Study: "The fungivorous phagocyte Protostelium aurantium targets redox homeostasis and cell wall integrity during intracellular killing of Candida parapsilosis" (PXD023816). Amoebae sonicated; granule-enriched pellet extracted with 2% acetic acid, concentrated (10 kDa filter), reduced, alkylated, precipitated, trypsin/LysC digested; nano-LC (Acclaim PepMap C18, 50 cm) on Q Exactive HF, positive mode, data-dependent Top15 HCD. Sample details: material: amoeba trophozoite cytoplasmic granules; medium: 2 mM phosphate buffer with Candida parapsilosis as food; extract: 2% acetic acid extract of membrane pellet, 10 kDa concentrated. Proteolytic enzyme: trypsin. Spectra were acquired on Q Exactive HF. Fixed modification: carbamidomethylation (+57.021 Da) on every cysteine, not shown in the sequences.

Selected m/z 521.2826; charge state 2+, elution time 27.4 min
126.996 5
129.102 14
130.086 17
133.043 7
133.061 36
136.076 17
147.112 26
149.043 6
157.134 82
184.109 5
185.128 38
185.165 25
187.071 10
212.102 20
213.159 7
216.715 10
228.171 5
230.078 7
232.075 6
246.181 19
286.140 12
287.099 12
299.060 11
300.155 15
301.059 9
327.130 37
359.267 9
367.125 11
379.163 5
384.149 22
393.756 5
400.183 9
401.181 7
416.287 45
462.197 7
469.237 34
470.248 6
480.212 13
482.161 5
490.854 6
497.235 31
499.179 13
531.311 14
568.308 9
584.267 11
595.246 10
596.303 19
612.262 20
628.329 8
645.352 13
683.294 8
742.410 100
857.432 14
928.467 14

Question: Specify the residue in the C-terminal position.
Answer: Lysine [K].

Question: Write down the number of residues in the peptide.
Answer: Residues: 10.

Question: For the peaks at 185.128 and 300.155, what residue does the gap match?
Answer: The spacing comes out at 115.027. That corresponds to aspartate (D), residue mass 115.027.

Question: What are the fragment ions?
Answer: y1 at 147.112; y2 at 246.181; y3 at 359.267; y4 at 416.287; y5 at 531.311; y6 at 645.352; y7 at 742.410; y8 at 857.432; y9 at 928.467; b2 at 185.128; b3 at 300.155; b7 at 683.294; y1-H2O at 129.102; y1-NH3 at 130.086; y2-H2O at 228.171; y6-NH3 at 628.329; a2 at 157.134; PN-CO internal at 184.109; LV-CO internal at 185.165; AD internal at 187.071; PN internal at 212.102; LV internal at 213.159; ND internal at 230.078; DGL internal at 286.140; NDG internal at 287.099; DPN internal at 327.130; PNDG internal at 384.149; NDGL internal at 400.183; PNDGL internal at 497.235; PNDGLV internal at 596.303

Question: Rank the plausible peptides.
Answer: IADPNDGLVK 0.99

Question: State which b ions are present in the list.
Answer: b2, b3 and b7.

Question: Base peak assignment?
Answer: m/z 742.410 is due to y7, that is, the last 7 residues (PNDGLVK), charge 1+.

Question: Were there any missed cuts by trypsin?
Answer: None present.

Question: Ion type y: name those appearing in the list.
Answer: y1, y2, y3, y4, y5, y6, y7, y8 and y9.